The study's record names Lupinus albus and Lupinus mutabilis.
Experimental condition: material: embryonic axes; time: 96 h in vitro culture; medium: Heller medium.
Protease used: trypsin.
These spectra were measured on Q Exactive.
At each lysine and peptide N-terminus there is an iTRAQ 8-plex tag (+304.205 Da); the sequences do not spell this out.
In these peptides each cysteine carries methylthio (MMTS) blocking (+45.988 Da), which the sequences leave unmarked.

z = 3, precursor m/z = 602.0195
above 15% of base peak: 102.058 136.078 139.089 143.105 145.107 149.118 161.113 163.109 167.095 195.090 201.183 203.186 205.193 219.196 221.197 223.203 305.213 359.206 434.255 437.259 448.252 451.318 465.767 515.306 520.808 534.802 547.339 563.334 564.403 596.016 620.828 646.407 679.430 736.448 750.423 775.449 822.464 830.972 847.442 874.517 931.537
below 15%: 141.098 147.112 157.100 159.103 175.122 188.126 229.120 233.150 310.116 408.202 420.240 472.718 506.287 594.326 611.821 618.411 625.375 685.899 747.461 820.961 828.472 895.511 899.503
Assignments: y1 +K = 451.32, y2 +L = 564.40, y3 +D = 679.43, y4 +G = 736.45, y5 2+ +H = 437.26, y6 2+ +G = 465.77, y7 2+ +V = 515.31, y10 2+ +LVE = 685.90, b1 +E = 434.26, b2 +L = 547.34, b3 +V = 646.41, b4 +E = 775.45, b5 +V = 874.52, b6 +G = 931.54, b7 2+ +H = 534.80, b9 2+ +GD = 620.83, b9-H2O 2+ = 611.82, a3 = 618.41, p-H2O 3+ = 596.02, internal HGD = 310.12, whole tag = 305.21
Match: ELVEVGHGDLK - 0.99
Mods: only the fixed ones; Molecular formula: C66[13C]14H134N20[15N]2O24; Error: +0.8 ppm; Neutral mass: 1803.037 Da; Residues whose order the peaks leave open: none